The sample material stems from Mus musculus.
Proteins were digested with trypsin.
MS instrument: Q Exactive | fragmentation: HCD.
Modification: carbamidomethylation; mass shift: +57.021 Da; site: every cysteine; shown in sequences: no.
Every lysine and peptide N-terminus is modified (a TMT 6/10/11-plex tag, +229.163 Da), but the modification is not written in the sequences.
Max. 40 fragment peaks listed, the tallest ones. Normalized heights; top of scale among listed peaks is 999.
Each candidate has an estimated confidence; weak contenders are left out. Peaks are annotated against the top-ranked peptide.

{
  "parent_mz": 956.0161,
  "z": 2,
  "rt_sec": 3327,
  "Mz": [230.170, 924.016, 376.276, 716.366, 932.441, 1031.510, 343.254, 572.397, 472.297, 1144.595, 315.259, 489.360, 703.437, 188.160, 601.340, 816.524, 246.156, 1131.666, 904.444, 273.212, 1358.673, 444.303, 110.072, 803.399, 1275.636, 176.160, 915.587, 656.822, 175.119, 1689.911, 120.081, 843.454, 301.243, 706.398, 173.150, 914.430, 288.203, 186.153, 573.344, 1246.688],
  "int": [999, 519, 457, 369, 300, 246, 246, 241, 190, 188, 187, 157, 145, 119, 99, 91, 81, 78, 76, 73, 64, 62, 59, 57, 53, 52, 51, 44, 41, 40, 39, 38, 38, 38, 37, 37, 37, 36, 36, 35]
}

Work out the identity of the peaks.
intact tag	230.170
a_1	315.259
b_1	343.254
y_1	376.276
a_2	444.303
b_2	472.297
y_2	489.360
y_3-CH4SO	572.397
a_3	573.344
b_3	601.340
y_4-CH4SO	703.437
b_4	716.366
b_5	803.399
y_5-CH4SO	816.524
a_6	904.444
b_6-H2O	914.430
y_6-CH4SO	915.587
precursor-CH4SO 2+	924.016
b_6	932.441
b_7	1031.510
y_8-CH4SO	1131.666
b_8	1144.595
y_9-CH4SO	1246.688
b_9	1275.636
b_10-CH4SO	1358.673

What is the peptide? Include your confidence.
1. IEEDSEVLMM[+15.9949]IK (0.95)
2. IEEDSEVLM[+15.9949]MIK (0.05)
Too few site-determining ions to place the modification firmly.

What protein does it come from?
Protein CutA (Cuta, Q9CQ89), residues 111 to 122.

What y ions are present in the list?
y1 and y2.

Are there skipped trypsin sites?
Zero.

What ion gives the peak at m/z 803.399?
m/z 803.399 is labelled b_5, which refers to the first 5 residues (IEEDS), charge 1+.